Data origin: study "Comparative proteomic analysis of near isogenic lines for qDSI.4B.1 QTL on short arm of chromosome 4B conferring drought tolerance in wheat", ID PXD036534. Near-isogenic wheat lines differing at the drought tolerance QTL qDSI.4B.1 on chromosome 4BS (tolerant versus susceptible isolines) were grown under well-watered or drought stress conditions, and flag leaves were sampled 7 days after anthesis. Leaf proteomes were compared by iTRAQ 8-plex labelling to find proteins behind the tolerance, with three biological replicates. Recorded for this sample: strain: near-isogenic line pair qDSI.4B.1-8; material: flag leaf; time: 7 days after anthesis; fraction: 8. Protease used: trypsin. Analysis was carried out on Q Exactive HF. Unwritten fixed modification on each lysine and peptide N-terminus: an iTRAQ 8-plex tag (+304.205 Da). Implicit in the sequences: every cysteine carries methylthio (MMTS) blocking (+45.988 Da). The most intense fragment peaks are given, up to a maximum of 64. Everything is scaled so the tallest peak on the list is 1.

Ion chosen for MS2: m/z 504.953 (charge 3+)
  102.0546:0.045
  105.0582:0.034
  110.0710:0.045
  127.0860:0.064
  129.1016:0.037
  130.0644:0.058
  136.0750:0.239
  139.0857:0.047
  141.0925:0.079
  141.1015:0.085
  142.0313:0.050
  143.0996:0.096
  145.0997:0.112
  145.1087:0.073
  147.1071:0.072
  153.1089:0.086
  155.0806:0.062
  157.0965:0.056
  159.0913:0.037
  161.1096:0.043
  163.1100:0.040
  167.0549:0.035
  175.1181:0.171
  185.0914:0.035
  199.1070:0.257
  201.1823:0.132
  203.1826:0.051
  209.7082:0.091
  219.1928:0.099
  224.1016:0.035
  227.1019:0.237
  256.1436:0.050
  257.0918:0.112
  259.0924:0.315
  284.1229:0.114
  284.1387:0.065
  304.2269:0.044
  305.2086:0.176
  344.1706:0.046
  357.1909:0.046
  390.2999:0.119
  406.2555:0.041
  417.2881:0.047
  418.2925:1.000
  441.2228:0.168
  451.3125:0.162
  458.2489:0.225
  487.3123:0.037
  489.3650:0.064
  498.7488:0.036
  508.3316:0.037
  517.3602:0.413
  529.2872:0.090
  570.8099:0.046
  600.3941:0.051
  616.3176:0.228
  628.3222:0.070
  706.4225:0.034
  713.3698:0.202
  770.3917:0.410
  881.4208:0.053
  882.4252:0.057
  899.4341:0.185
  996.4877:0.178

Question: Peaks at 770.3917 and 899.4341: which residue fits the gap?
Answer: The spacing comes out at 129.0424. That corresponds to glutamate (E), residue mass 129.0426.

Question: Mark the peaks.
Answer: y1 +R = 175.1181, y3 +PW = 458.2489, y4 +A = 529.2872, y5 +S = 616.3176, y6 +P = 713.3698, y6++ = 357.1909, y7 +G = 770.3917, y8 +E = 899.4341, y9 +P = 996.4877, y9++ = 498.7488, b1 +I = 418.2925, b2 +V = 517.3602, y2-NH3 = 344.1706, y3-NH3 = 441.2228, y8-H2O = 881.4208, a1 = 390.2999, a2 = 489.3650, GP-CO internal = 127.0860, GP internal = 155.0806, PS-CO internal = 157.0965, PS internal = 185.0914, PE-CO internal = 199.1070, PE internal = 227.1019, PW-CO internal = 256.1436, PEG internal = 284.1229, PW internal = 284.1387, imm E = 102.0546, imm W = 159.0913, intact tag = 305.2086, y8-H2O M+1 = 882.4252

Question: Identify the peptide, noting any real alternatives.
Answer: {"IVPEGPSAPWR": "firm, 99%"}

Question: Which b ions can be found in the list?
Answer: b1 and b2.

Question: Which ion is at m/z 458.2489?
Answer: The signal at m/z 458.2489 is annotated y3: the last 3 residues (PWR), charge 1+.

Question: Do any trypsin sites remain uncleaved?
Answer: No, none.